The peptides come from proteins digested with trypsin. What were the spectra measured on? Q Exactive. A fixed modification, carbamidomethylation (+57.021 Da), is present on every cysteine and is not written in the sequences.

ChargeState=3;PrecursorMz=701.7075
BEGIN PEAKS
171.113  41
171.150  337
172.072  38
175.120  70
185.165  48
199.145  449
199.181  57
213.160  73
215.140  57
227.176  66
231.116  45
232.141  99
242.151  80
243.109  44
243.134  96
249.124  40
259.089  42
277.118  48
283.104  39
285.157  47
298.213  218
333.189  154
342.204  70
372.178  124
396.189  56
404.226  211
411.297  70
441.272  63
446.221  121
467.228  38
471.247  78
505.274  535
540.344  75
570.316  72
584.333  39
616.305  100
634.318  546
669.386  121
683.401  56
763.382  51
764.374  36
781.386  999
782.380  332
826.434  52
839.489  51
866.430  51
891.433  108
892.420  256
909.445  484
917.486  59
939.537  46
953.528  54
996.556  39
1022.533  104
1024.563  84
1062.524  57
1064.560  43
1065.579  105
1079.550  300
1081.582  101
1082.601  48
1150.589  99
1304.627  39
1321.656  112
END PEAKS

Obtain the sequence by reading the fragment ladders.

Precursor neutral mass is 2102.101 Da (m/z 701.7075, charge state 3+).

For the y series, read from the C-terminus and start from water plus a proton (19.018):
y1 175.120: +156.102 = R
y2 232.141: +57.021 = G
y3 333.189: +101.048 = T
y4 404.226: +71.037 = A
y5 505.274: +101.048 = T
y6 634.318: +129.044 = E
y7 781.386: +147.068 = F
y8 909.445: +128.059 = Q
y9 1022.533: +113.088 = L/I
y10 1079.550: +57.017 = G
y11 1150.589: +71.039 = A
y13 1321.656: +171.067 = a gap that could be G + N
From the final y ion to the whole peptide (MH+): 781.45 = a gap, left open

From a start of one proton (1.007), the b ions read from the N-terminal end:
b2 199.145: +198.138 = a mass that would fit V + V
b3 298.213: +99.068 = V
b4 411.297: +113.084 = L/I
b5 540.344: +129.047 = E
b6 669.386: +129.042 = E
b8 839.489: +170.103 = a gap that could be A + V, or G + L/I
b9 953.528: +114.039 = N
b10 1024.563: +71.035 = A
b11 1081.582: +57.019 = G

Joining the ladders at b 669.386 and y 1321.656: 113.07 = L/I
Joining the ladders at b 839.489 and y 1321.656: 57.03 = G

Reading, N- to C-terminus: [198.138 Da]VLEELGNAGLQFETATGR (unresolved stretches are given as masses). L = Leu or Ile.

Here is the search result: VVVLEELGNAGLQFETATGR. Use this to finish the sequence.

198.138 Da is VV, whose residues add up to 198.137.
Its calculated mass is 2102.101 Da, and the precursor gives 2102.101.

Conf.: almost certain
Explained peaks:
y7+: 781.386
y6+: 634.318
y5+: 505.274
y8+: 909.445
b2+: 199.145
a2+: 171.150
y10+: 1079.550
y8-NH3+: 892.420
b3+: 298.213
y4+: 404.226
y3+: 333.189
internal-LEE: 372.178
y8-H2O++: 446.221
b6+: 669.386
y13+: 1321.656
y8-H2O+: 891.433
y9+: 1022.533
b11+: 1081.582
y6-H2O+: 616.305
y2+: 232.141
y11+: 1150.589
internal-LE: 243.134
b10+: 1024.563
internal-LQ: 242.151
internal-VLEE: 471.247
b5+: 540.344
internal-VL: 213.160
b4+: 411.297
internal-VLE: 342.204
y1+: 175.120
internal-VVLE: 441.272
internal-LE-CO: 215.140
y10-NH3+: 1062.524
b9+: 953.528
y7-H2O+: 763.382
b8+: 839.489
internal-VL-CO: 185.165
internal-FE: 277.118
internal-LGN: 285.157
internal-GNA: 243.109
b11-NH3+: 1064.560
internal-LG: 171.113
internal-FE-CO: 249.124
y13-NH3+: 1304.627
internal-GN: 172.072